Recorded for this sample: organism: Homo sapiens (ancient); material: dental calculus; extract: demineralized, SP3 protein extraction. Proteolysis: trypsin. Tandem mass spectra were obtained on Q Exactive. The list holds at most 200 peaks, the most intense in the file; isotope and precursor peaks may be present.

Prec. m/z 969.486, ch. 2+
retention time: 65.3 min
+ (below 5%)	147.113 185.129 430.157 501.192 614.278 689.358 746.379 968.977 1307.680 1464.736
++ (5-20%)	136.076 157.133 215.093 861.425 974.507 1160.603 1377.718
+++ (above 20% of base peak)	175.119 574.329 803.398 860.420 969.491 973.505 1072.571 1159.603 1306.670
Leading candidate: ALSTGAMFSVIGGGDSAAAVR
Match probability: 0.99
Modifications: none | Molecular formula: C82H136N24O28S | Calculated mass: 1936.9677 Da | Matched intensity: 90%
Labelled peaks:
ion	m/z
y10	860.42
y11	973.51
y13	1159.60
y6	574.33
y14	1306.67
y12	1072.57
parent(2+)	969.49
y9	803.40
y1	175.12
y10 isotope	861.43
y11 isotope	974.51
a2	157.13
y13 isotope	1160.60
y14 isotope	1307.68
y8	746.38
y7	689.36
b2	185.13